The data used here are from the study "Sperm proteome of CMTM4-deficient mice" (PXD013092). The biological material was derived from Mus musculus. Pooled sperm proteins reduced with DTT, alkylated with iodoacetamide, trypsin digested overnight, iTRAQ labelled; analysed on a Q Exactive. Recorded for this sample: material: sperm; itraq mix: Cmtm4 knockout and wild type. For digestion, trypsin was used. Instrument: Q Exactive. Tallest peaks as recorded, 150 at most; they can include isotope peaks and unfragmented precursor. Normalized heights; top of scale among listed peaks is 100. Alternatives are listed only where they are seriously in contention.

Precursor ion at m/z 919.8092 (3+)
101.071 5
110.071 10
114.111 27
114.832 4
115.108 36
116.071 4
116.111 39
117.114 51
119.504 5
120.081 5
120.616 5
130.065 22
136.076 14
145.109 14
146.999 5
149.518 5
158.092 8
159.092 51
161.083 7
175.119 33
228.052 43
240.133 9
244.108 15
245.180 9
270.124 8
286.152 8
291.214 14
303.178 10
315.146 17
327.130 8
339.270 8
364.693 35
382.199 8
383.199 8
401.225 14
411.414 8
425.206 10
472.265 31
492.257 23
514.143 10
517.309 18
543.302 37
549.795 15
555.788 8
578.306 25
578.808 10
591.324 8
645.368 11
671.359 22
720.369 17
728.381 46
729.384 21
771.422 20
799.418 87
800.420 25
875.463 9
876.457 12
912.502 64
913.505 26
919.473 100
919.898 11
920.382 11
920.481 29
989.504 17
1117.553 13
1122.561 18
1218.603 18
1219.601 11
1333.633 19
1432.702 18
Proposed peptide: [iTRAQ4plex]-AQGAAQGAIWGAVVDTQNTEQTLQR
Estimated probability: 99%
Runners-up: none close
Elemental formula: C114[13C]3H189N36[15N]O40 | Mass error: +3.4 ppm | Intensity explained: 60% | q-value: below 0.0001 | Protein match: Laminin subunit beta-2 (Lamb2, Q61292) | Location: 1618-1642
Annotation:
m/z 101.071: imm(Q)
m/z 114.111: tag reporter
m/z 115.108: tag reporter
m/z 116.111: tag reporter
m/z 117.114: tag reporter
m/z 145.109: cleaved tag
m/z 158.092: y1-NH3
m/z 159.092: imm(W)
m/z 175.119: y1
m/z 244.108: internal-WG
m/z 286.152: y2-NH3
m/z 303.178: y2
m/z 315.146: internal-WGA
m/z 401.225: b3
m/z 472.265: b4
m/z 517.309: y4
m/z 543.302: b5
m/z 645.368: y5
m/z 671.359: b6
m/z 728.381: b7
m/z 729.384: b7 iso1
m/z 771.422: a8
m/z 799.418: b8
m/z 800.420: b8 iso1
m/z 875.463: y7
m/z 912.502: b9
m/z 913.505: b9 iso1
m/z 989.504: y8
m/z 1117.553: y9
m/z 1218.603: y10
m/z 1219.601: y10 iso1
m/z 1333.633: y11
m/z 1432.702: y12